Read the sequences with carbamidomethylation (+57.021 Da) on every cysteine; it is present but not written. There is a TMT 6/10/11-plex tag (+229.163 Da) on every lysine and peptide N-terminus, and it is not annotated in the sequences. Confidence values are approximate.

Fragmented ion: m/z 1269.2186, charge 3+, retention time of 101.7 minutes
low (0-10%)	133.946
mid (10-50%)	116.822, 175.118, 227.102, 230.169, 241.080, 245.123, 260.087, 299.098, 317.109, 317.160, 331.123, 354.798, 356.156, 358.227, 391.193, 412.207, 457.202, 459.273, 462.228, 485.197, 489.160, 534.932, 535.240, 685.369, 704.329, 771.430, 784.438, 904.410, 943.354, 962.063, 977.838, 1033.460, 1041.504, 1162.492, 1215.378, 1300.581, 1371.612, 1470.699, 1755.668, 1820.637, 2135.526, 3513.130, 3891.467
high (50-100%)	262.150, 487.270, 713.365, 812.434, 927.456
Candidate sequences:
  QEPEVN(+0.98)GGSGDAVPSGNEVSENMEEEAENQAESR: 99%
Protein's organism: Homo sapiens; Order taken from the database: P3-E4, S9-D11, P14-E24, A27-E28, N29-Q30
Fragment matches: y1 175.118; y2 262.150; y3 391.193; y4 462.228; y6 704.329; y8 904.410; y9 1033.460; y10 1162.492; b1 358.227; b2 487.270; b4 713.365; b5 812.434; b6 927.456; b8 1041.504; b11 1300.581; b12 1371.612; b13 1470.699; y2-NH3 245.123; a2 459.273; a4 685.369; a5 784.438; internal-EP 227.102; internal-SGD 260.087; internal-N(+0.98)GGS 317.109; internal-SEN 331.123; internal-PSGN 356.156; internal-PSGNE 485.197; whole tag 230.169

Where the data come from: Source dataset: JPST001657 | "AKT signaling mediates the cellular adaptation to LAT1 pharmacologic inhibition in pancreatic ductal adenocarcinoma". Derived from Homo sapiens. The sample: strain: MIA PaCa-2; material: cells. Enzymatic digestion was performed using trypsin. Instrument for these spectra: Q Exactive.